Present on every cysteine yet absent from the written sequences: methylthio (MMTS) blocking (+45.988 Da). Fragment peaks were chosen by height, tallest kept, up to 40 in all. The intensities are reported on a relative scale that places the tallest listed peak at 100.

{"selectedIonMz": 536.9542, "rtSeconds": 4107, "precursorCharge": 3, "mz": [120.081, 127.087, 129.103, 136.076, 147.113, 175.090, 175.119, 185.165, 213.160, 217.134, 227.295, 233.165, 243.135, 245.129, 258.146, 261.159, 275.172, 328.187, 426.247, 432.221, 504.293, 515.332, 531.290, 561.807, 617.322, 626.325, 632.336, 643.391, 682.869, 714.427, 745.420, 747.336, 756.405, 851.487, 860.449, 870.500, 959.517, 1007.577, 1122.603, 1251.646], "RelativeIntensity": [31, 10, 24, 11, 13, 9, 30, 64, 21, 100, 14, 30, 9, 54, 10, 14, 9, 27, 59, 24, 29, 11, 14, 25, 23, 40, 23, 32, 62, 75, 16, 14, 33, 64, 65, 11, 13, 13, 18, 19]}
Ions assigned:
175.119 y1+
515.332 y4+
643.391 y5+
714.427 y6+
851.487 y7+
426.247 y7++
1007.577 y9+
504.293 y9++
1122.603 y10+
561.807 y10++
1251.646 y11+
626.325 y11++
682.869 y12++
756.405 y13++
245.129 b2+
617.322 y11-H2O++
217.134 a2+
233.165 int. FI-CO
243.135 int. IE
261.159 int. FI
120.081 F immonium
Interpretation: PFIEDGVHAQNLIR - 0.99
Mods: none
Molecular formula: C72H113N21O21
Intensity explained: 66%
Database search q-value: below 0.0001
Protein's organism: Arabidopsis thaliana
Precursor neutral mass: 1607.841 Da

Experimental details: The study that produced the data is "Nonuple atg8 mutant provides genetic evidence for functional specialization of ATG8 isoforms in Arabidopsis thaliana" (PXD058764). The biological source of the sample is Arabidopsis thaliana. Conditions of this sample: strain: Col-0; material: seedlings, 7-day-old; extract: streptavidin pull-down of biotinylated proteins, on-bead trypsin digest. Cleaved with trypsin. Instrument = Orbitrap Exploris 480; fragmentation = HCD.